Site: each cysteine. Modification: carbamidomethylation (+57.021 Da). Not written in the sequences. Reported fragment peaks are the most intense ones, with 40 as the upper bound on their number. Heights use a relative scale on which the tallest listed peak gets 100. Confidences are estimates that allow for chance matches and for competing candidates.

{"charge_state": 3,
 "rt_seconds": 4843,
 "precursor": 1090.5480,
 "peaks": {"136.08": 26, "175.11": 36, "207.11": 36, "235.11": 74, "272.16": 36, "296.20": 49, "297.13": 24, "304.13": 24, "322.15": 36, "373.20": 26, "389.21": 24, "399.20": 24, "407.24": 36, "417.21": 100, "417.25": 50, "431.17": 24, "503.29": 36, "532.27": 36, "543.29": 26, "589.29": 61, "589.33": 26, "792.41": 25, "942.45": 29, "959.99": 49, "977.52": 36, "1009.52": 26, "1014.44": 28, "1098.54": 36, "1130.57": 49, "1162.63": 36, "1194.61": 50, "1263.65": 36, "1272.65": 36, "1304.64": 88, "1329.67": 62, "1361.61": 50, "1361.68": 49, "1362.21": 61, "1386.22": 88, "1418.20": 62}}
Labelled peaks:
y3 417.25
y4 532.27
y5 589.29
y6++ 373.20
y13++ 792.41
y16++ 959.99
y17++ 1009.52
y19++ 1130.57
y20++ 1194.61
y22++ 1304.64
y23++ 1361.68
y24++ 1418.20
b2 235.11
y17-CH4SO++ 977.52
y23-CH4SO++ 1329.67
b3-H2O 304.13
b4-H2O 417.21
a2 207.11
int(ASI) 272.16
Peptide call: YASILNGYQNQVTSM(ox)EQQLVQLRGDLER
Assignment confidence: 90%
Could also be: none
PTMs: oxidation on M15
Molecular formula: C139H225N41O48S
Theoretical neutral mass: 3268.6146 Da
Intensity explained: 55%
Backbone bonds with an ion: 13 of 27
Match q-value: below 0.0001
Order not fixed by the main ion series: Y1-A2, S3-I4, G7-Y8, N10-Q11, T13-M15, E16-L22, L26-R28

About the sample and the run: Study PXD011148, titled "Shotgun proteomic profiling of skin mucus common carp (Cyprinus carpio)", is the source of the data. Origin (species): Cyprinus carpio. The sample: material: skin mucus; treatment: Ichthyophthirius multifiliis exposure by cohabitation; time: 9 days post-exposure; group: exposed 9 days. Digestion of the proteins employed trypsin. The data come from TripleTOF 5600.